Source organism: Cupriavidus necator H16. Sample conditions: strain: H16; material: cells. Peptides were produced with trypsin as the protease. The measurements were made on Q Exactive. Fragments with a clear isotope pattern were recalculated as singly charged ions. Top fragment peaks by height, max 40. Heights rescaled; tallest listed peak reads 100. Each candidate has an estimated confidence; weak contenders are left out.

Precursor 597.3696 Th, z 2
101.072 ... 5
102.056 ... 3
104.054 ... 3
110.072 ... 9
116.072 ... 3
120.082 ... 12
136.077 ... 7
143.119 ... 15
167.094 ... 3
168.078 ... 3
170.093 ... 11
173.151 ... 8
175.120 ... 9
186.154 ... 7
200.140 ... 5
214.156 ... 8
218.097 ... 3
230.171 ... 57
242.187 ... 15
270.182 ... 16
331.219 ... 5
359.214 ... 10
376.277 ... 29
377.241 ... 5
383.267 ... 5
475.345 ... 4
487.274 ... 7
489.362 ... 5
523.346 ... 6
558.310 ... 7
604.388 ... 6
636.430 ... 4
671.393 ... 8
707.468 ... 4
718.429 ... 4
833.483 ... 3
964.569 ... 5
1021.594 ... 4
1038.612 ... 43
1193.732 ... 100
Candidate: [+229.1629]-FVGVGEK[+229.1629] 70% / [+229.1629]-GAEALFK[+229.1629] 10%
Peak annotations, assuming the first:
1193.732 → prec
230.171 → intact tag
376.277 → y1
120.082 → immonium F
377.241 → b1
718.429 → y5
102.056 → immonium E